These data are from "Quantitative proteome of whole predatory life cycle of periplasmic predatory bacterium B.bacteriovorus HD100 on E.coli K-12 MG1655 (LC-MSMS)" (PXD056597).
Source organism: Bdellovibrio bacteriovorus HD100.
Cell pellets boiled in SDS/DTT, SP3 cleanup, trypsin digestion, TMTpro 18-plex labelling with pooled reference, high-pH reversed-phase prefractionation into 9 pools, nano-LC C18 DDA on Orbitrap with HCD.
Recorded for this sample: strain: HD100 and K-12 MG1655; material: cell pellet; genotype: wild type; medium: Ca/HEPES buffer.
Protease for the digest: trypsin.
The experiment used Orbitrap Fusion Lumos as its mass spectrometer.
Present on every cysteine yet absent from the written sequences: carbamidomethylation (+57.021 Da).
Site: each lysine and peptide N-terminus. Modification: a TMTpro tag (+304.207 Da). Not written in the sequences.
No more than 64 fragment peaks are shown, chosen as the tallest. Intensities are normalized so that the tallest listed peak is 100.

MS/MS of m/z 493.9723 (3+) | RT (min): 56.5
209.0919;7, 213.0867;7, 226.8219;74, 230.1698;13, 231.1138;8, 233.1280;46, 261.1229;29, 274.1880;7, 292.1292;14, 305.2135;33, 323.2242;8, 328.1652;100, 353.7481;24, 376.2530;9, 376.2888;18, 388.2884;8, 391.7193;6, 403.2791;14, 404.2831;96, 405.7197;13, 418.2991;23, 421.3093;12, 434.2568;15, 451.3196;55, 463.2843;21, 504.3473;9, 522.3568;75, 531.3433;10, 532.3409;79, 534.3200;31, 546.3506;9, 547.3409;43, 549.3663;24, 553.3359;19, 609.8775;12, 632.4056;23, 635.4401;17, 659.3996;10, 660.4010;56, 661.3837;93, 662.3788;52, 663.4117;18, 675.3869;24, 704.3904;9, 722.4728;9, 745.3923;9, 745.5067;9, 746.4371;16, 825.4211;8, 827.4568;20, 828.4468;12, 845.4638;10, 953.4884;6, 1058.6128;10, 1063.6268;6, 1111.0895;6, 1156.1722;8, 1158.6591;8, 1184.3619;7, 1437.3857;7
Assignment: LENPSIAK
Probability: 99%
Modified residues: only the fixed ones; Molecular formula: C54[13C]14H116N12[15N]4O19; Calculated monoisotopic mass: 1478.8954 Da; Share of listed intensity explained: 28%; From protein: Putative amino acid ABC transporter (Bd1349, Q6MNB1); Protein positions: 187-194; Species: Bdellovibrio bacteriovorus; Neutral mass: 1478.895 Da; Residues whose order the peaks leave open: none
Annotation: 451.32 = y1 | 522.36 = y2 | 635.44 = y3 | 722.47 = y4 | 418.30 = b1 | 547.34 = b2 | 661.38 = b3 | 845.46 = b5 | 504.35 = y2-H2O | 827.46 = b5-H2O | 828.45 = b5-NH3 | 305.21 = cleaved tag